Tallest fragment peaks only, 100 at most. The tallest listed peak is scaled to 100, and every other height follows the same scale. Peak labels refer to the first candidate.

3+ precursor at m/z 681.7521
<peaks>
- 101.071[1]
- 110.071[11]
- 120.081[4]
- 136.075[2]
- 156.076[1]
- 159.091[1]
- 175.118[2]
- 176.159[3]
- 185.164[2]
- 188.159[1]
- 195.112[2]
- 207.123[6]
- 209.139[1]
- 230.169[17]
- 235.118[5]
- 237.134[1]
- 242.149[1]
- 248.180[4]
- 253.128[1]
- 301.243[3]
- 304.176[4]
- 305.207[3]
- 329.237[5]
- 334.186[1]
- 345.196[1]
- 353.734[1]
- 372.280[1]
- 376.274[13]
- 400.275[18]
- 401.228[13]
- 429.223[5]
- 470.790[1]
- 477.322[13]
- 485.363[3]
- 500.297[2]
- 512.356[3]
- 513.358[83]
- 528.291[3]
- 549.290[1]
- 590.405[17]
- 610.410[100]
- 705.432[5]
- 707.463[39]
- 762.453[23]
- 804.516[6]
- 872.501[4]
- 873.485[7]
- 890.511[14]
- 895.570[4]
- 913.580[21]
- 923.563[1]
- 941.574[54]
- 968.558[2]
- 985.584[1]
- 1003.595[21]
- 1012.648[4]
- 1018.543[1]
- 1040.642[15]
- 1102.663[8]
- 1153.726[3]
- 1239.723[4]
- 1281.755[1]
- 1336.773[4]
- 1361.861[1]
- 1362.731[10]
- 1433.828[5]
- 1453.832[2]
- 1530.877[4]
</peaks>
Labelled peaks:
376.274  y1 +K[+229.1629]
477.322  y2 +T
590.405  y3 +L
705.432  y4 +D
762.453  y5 +G
890.511  y6 +Q
1003.595  y7 +L
1102.663  y8 +V
1239.723  y9 +H
1336.773  y10 +P
1433.828  y11 +P
1530.877  y12 +P
329.237  b1 +[+229.1629]-V
400.275  b2 +A
513.358  b3 +I
610.410  b4 +P
707.463  b5 +P
804.516  b6 +P
941.574  b7 +H
1040.642  b8 +V
1153.726  b9 +L
1453.832  b12 +QGD
872.501  y6-H2O
873.485  y6-NH3
985.584  y7-H2O
923.563  b7-H2O
301.243  a1
372.280  a2
485.363  a3
913.580  a7
1012.648  a8
195.112  int(PP)
207.123  int(PH-CO)
209.139  int(HV-CO)
235.118  int(PH)
237.134  int(HV)
242.149  int(LQ)
334.186  int(PHV)
429.223  int(PPPH)
528.291  int(PPPHV)
101.071  imm Q
110.071  imm H
230.169  tag ion
Plausible peptides:
  [+229.1629]-VAIPPPHVLQGDLTK[+229.1629] 99%
PTMs: a TMT 6/10/11-plex tag on the N-terminus and a TMT 6/10/11-plex tag on K15; Chemical formula: C89[13C]8H161N21[15N]2O24; Mass error: +2.5 ppm; Intensity explained: 89%; Backbone bonds with an ion: 14 of 14; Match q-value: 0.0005; From protein: SH2 domain-containing protein (NEMVEDRAFT_v1g91231, A7RRM1); Location: 44-58; Precursor neutral mass: 2042.234 Da; Residues whose order the peaks leave open: none

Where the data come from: Organism(s): Nematostella vectensis. Sample details: material: decellularized mesoglea (extracellular matrix). The proteins had been digested by trypsin. Acquired on Q Exactive.